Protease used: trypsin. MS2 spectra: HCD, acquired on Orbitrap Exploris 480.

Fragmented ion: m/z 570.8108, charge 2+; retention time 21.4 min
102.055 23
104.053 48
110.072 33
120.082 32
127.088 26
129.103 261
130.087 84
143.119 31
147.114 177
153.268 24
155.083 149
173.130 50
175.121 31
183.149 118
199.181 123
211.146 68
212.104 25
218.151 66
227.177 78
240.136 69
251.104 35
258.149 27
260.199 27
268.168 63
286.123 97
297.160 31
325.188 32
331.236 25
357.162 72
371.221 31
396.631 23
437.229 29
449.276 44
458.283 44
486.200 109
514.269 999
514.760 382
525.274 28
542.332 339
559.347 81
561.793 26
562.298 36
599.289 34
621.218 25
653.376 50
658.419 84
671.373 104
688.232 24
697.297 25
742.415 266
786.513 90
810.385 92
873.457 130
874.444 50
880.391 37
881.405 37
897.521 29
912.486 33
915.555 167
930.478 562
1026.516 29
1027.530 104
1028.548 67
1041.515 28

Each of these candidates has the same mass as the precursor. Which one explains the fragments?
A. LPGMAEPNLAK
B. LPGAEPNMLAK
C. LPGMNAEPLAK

(A)

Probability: 0.99
Interpreted peaks:
102.06 E immonium
104.05 M immonium
127.09 internal-PG-28
129.10 y1-18
130.09 y1-17
147.11 y1
155.08 internal-PG
183.15 a2
211.15 b2
212.10 internal-PN
218.15 y2
268.17 b3
286.12 internal-PGM
325.19 internal-PNL
331.24 y3
357.16 internal-PGMA
437.23 y8^2+
514.27 y10^2+
542.33 y5
562.30 precursor-17^2+
599.29 b6
671.37 y6
742.42 y7
810.39 b8
873.46 y8
930.48 y9
1027.53 y10
Further peaks fit a co-eluting peptide: LLEKVGILEK, 2+, precursor 571.37. Ions: b2 227.18, y5 559.35, y6 658.42, y7 786.51, y8 915.56